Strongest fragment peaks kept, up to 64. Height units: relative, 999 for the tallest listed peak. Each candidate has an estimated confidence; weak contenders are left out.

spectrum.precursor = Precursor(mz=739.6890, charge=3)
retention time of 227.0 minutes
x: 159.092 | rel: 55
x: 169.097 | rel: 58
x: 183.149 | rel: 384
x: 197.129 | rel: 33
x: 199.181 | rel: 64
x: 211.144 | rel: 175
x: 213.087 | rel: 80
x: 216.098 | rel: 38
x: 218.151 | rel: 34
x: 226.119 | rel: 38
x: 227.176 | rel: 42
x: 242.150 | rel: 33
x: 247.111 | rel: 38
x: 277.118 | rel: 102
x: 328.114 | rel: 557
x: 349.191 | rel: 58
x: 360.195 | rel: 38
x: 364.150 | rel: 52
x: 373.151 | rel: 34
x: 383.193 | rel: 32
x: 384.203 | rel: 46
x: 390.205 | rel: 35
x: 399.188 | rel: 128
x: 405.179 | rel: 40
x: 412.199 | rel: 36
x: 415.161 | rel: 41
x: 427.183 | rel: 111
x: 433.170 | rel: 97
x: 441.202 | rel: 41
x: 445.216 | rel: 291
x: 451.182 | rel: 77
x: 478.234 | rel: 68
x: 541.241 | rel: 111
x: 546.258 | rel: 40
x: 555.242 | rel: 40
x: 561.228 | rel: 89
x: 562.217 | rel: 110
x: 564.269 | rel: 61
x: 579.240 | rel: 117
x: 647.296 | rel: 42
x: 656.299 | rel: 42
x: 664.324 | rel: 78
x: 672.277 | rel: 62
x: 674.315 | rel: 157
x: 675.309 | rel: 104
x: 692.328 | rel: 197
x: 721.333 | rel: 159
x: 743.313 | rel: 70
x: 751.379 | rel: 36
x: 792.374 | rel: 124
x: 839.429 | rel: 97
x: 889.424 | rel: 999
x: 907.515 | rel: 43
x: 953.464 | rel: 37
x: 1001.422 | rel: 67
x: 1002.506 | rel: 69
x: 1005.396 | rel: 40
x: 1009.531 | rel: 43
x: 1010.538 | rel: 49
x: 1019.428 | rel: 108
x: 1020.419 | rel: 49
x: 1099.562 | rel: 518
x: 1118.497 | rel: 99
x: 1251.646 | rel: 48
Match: QSSFEIPDDVPLPAGWEMAK (prob. 0.99)
Mods: none; Theoretical neutral mass: 2216.0460 Da; Precursor error: -0.4 ppm; Bond coverage: 12 of 19; Residues whose order the peaks leave open: Q1-S2, S3-E5, P7-D9, G15-W16, A19-K20
Annotated peaks:
159.09,W immonium
169.10,PA internal
183.15,IP-CO internal
197.13,VP internal
211.14,IP internal
213.09,PD internal
216.10,b2
218.15,y2
226.12,PAG internal
277.12,FE internal
328.11,PDD internal
349.19,y3
364.15,SFE internal
373.15,GWE internal
390.21,FEI internal
412.20,PAGW internal
427.18,PDDV internal
433.17,b4-NH3
441.20,IPDD internal
445.22,y8 2+
451.18,SSFE internal
478.23,y4
541.24,PAGWE internal
561.23,b5-H2O
562.22,b5-NH3
579.24,b5
647.30,y5-NH3
674.32,b6-H2O
675.31,b6-NH3
692.33,b6
721.33,y6
792.37,y7
889.42,y8
1001.42,b9-H2O
1002.51,y9
1019.43,b9
1099.56,y10
1118.50,b10

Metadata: The sample originates from Homo sapiens. Conditions of this sample: material: high-grade serous ovarian tumour tissue; clinical group: high-grade serous ovarian cancer. Digestion enzyme: trypsin. The method of fragmentation was HCD.